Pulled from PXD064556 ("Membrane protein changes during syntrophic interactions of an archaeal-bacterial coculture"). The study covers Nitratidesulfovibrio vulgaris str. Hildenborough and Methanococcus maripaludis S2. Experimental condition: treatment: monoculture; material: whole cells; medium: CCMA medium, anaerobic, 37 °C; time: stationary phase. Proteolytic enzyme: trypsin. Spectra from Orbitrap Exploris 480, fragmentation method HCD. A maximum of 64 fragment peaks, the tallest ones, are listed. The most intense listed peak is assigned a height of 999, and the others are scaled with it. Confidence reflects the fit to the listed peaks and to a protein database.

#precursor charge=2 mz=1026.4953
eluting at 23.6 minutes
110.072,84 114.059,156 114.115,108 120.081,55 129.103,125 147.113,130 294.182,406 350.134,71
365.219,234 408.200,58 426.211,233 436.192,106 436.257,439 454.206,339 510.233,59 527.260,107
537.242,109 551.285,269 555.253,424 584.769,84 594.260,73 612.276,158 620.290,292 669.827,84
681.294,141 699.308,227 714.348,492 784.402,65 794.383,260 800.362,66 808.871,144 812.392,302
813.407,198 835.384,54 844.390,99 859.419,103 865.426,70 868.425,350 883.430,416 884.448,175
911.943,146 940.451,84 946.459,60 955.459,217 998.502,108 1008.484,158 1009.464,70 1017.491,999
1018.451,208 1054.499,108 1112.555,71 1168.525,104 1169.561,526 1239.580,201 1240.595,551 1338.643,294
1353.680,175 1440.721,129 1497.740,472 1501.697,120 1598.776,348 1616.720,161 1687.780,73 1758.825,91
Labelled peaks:
- y1 +K, 147.113
- y2 +F, 294.182
- y3 +A, 365.219
- y4 +A, 436.257
- y5 +D, 551.285
- y6 +Y, 714.348
- y7 +V, 813.407
- y8 +A, 884.448
- y9 +N, 998.502
- y11 +GN, 1169.561
- y12 +A, 1240.595
- y13 +L, 1353.680
- y14 +S, 1440.721
- y15 +G, 1497.740
- y16 +T, 1598.776
- y17++ +H, 868.425
- y18++ +S, 911.943
- y19++ +S, 955.459
- b5, 454.206
- b6 +T, 555.253
- b7 +G, 612.276
- b8 +S, 699.308
- b9 +L, 812.392
- b10 +A, 883.430
- b11 +G, 940.451
- b12 +N, 1054.499
- b13 +N, 1168.525
- b13++, 584.769
- b14 +A, 1239.580
- b14++, 620.290
- b15 +V, 1338.643
- b15++, 669.827
- b16 +Y, 1501.697
- b17 +D, 1616.720
- b17++, 808.871
- b18 +A, 1687.780
- b18++, 844.390
- b19 +A, 1758.825
- y1-H2O, 129.103
- y17-H2O++, 859.419
- y19-H2O++, 946.459
- b5-H2O, 436.192
- b6-H2O, 537.242
- b7-H2O, 594.260
- b8-H2O, 681.294
- b9-H2O, 794.383
- b10-H2O, 865.426
- b17-NH3++, 800.362
- b18-H2O++, 835.384
- a5, 426.211
- a6, 527.260
- a9, 784.402
- parent-H2O++, 1017.491
- int(YDA), 350.134
- imm. H, 110.072
- imm. F, 120.081
First choice: AASSHTGSLAGNNAVYDAAFK [almost certain]
Modified residues: none; Molecular formula: C88H134N26O31; Mass error: +2.5 ppm; Cleavages seen: 19 of 20; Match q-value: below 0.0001; From protein: acetate--CoA ligase (ADP-forming) (acd, Q6M0L7); Protein positions: 248-268; Protein's organism: Methanococcus maripaludis